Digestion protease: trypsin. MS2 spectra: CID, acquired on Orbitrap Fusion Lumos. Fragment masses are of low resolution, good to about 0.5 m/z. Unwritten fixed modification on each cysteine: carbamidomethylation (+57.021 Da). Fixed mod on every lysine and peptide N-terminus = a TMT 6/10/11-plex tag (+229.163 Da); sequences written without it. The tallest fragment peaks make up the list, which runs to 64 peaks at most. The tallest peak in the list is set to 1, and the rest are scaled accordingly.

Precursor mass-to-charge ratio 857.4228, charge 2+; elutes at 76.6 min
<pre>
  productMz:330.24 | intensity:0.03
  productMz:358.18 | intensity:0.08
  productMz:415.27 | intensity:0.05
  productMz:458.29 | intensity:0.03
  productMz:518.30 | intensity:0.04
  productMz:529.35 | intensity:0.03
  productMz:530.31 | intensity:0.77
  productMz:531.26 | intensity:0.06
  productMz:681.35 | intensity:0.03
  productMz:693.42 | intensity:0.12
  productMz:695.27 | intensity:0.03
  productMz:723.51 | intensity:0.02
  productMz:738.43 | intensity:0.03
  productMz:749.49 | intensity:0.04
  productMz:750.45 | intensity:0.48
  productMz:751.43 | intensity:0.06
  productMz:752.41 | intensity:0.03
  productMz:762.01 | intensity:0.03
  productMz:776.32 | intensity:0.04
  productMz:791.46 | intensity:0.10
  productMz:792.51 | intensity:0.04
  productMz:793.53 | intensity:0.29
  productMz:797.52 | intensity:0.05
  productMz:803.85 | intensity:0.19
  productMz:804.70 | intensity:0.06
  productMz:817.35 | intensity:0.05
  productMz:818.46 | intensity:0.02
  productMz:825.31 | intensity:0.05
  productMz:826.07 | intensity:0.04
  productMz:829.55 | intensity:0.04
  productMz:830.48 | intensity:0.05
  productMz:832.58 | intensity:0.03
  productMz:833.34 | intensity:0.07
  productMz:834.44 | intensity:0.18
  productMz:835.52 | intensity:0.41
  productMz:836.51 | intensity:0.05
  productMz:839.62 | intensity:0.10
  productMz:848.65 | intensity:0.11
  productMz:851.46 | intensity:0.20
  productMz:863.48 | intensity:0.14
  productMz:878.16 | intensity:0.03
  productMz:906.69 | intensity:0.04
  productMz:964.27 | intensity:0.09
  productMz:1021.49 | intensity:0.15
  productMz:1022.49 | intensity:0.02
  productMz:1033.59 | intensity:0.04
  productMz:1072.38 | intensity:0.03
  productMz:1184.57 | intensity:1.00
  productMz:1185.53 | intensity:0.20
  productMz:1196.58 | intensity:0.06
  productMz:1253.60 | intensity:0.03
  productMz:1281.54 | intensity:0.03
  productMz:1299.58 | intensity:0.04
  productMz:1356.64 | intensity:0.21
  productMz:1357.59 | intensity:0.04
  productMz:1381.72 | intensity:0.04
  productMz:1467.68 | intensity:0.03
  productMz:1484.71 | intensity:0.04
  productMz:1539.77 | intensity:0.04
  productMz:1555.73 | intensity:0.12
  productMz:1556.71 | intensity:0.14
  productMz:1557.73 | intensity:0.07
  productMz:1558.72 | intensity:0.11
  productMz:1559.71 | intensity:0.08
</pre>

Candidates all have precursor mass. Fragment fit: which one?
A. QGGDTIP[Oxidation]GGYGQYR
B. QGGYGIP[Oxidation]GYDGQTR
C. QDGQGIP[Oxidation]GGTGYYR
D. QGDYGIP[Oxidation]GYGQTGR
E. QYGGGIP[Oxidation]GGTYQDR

Option D, QGDYGIP[Oxidation]GYGQTGR.

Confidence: 0.90
Peak labels: 1184.57 -> y(11) | 530.31 -> b(3) | 750.45 -> b(5) | 835.52 -> a(6) | 1356.64 -> y(13) | 851.46 -> y(8) | 1185.53 -> y(11) M+1 | 834.44 -> y(8)-NH3 | 1021.49 -> y(10) | 863.48 -> b(6) | 693.42 -> b(4) | 848.65 -> p-H2O++ | 358.18 -> b(1) | 833.34 -> y(8)-H2O | 751.43 -> b(5) M+1 | 1196.58 -> b(9) | 531.26 -> b(3) M+1 | 415.27 -> b(2) | 1357.59 -> y(13) M+1 | 1299.58 -> y(12) | 1033.59 -> b(8) | 1381.72 -> b(11) | 1539.77 -> b(13) | 518.30 -> y(5) | 1253.60 -> b(10) | 330.24 -> a(1) | 1281.54 -> y(12)-H2O | 738.43 -> y(7) | 681.35 -> y(6) | 1022.49 -> y(10) M+1